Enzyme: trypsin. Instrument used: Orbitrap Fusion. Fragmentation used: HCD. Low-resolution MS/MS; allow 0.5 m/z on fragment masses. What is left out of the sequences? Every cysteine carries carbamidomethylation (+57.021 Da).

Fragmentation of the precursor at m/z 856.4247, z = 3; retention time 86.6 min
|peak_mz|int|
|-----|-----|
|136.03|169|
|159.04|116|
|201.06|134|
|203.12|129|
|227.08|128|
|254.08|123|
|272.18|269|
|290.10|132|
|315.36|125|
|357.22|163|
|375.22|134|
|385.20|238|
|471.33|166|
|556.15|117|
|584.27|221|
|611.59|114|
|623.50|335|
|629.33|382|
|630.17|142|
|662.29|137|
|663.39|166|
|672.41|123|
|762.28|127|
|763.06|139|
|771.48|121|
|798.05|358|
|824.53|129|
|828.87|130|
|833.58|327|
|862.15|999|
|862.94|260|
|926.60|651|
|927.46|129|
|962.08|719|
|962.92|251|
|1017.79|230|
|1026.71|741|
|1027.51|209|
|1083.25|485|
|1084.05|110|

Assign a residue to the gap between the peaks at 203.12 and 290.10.
That is a gap of 86.98, so it matches serine (S) (residue mass 87.03).

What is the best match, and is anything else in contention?
MASLLEAEGAAYDVAGYRDAPAGLR - almost certain

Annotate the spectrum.
136.03 → Y immonium
203.12 → b2
272.18 → b3-H2O
290.10 → b3
375.22 → a4
385.20 → b4-H2O
556.15 → y16+++
584.27 → y6
623.50 → y12++
662.29 → b13++
762.28 → y14++
798.05 → y15++
824.53 → y16-H2O++
833.58 → y16++
862.15 → y17++
926.60 → y18++
962.08 → y19++
1026.71 → y20++
1083.25 → y21++

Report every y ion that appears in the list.
y6, y12, y14, y15, y16, y17, y18, y19, y20 and y21.

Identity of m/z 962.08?
m/z: 962.08 | Ion: y19++ | Description: the last 19 residues (AEGAAYDVAGYRDAPAGLR), charge 2+

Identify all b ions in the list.
b2, b3 and b13.